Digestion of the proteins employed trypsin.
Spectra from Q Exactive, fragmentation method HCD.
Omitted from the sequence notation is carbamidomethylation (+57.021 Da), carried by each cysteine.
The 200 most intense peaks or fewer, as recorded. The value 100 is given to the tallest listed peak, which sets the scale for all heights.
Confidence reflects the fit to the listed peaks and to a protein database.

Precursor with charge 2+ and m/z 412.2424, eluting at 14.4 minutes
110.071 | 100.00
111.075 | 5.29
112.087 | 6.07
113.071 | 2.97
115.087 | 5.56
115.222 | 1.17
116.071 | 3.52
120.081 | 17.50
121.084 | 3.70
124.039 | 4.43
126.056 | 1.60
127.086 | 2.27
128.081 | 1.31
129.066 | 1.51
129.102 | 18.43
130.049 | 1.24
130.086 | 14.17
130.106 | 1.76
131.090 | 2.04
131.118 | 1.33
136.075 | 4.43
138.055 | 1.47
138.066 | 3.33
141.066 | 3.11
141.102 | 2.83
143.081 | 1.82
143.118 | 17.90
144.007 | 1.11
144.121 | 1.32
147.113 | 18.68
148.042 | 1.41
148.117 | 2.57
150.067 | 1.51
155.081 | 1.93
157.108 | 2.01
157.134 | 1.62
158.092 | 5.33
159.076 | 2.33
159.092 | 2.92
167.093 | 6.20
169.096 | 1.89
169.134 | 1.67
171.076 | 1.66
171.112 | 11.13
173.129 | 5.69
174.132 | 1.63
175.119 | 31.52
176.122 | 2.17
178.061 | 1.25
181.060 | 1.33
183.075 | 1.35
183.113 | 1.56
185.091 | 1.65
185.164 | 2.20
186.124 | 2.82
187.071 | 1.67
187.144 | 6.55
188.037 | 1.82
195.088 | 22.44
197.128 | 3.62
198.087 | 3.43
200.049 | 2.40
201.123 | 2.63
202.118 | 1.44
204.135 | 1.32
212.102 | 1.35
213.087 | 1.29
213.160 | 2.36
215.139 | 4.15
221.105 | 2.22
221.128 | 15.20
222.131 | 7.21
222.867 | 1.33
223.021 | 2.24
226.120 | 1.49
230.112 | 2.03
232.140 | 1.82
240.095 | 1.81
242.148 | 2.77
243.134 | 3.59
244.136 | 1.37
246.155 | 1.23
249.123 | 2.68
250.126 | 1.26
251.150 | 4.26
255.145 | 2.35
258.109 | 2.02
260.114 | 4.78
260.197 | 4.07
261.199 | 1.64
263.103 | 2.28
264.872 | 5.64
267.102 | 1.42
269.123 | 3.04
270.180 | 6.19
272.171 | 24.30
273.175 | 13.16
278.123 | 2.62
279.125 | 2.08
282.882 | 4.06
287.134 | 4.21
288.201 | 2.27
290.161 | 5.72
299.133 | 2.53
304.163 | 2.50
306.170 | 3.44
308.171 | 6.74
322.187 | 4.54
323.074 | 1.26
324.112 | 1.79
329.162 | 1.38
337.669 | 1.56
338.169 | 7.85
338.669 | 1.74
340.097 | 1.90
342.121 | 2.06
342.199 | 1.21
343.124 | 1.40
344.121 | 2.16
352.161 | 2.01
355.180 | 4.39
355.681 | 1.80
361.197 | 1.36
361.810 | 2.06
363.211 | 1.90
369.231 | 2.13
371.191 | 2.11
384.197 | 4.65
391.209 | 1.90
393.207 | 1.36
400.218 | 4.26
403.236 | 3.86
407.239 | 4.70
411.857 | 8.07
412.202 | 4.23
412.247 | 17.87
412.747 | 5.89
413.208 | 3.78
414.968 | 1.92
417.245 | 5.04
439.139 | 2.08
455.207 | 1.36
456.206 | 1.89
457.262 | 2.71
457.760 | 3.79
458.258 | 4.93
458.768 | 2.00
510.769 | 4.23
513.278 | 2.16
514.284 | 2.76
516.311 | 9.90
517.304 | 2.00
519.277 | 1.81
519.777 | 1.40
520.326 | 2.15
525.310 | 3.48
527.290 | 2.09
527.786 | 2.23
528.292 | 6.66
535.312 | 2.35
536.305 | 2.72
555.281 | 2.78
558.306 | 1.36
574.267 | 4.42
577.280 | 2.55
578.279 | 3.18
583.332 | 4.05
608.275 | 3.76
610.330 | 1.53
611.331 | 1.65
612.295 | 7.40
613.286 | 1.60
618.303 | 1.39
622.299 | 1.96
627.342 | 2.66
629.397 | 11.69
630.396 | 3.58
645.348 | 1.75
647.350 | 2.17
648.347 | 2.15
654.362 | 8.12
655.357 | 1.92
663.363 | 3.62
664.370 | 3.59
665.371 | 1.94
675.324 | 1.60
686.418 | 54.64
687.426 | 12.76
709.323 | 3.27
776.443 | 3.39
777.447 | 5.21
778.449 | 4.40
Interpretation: HGLVIER, almost certain, 99%
Elemental formula: C36H62N12O10; Precursor error: -1.1 ppm; Matched intensity: 40%; Bonds covered: 6 of 6; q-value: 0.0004; Neutral mass: 822.470 Da
Fragment annotation:
- 110.07: imm(H)
- 111.08: imm(H) isotope
- 112.09: imm(R-NH3)
- 143.12: int(GL-CO)
- 144.12: int(GL-CO) isotope
- 157.11: y1-H2O
- 158.09: y1-NH3
- 167.09: a2
- 171.11: int(GL)
- 175.12: y1
- 176.12: y1 isotope
- 185.16: int(LV-CO)
- 195.09: b2
- 213.16: int(LV)
- 215.14: int(IE-CO)
- 243.13: int(IE)
- 244.14: int(IE) isotope
- 270.18: int(GLV)
- 287.13: y2-NH3
- 290.16: b3-H2O
- 304.16: y2
- 308.17: b3
- 342.20: int(VIE)
- 400.22: y3-NH3
- 403.24: precursor-H2O^2
- 407.24: b4
- 417.25: y3
- 516.31: y4
- 520.33: b5
- 629.40: y5
- 630.40: y5 isotope
- 686.42: y6
- 687.43: y6 isotope